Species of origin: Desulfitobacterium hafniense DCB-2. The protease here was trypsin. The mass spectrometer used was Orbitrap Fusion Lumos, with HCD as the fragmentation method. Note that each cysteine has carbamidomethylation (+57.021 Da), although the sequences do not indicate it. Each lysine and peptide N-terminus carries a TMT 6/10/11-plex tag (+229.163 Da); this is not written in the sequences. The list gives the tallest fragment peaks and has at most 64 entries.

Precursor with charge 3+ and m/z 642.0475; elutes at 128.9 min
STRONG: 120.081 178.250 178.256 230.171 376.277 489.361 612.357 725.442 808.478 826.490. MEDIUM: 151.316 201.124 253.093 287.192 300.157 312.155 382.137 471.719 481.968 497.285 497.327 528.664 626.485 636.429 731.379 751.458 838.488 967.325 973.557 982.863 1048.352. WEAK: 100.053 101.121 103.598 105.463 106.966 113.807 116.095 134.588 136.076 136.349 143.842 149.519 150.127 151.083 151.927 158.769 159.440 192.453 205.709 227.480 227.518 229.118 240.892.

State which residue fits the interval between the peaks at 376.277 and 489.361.
Here the gap is 113.084, a match for leucine or isoleucine (L/I) with its residue mass of 113.084.

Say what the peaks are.
376.277 is y1, 489.361 is y2, 636.429 is y3, 751.458 is y4, 838.488 is y5, 287.192 is b1, 497.327 is b3, 612.357 is b4, 725.442 is b5, 826.490 is b6, 973.557 is b7, 808.478 is b6-H2O, 201.124 is int LS, 229.118 is int ID, 120.081 is immonium F, 230.171 is cleaved tag

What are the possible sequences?
GPIDLTFLSDFIK [near certain, 99%]

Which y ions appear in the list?
y1, y2, y3, y4 and y5.

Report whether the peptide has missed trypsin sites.
There are none.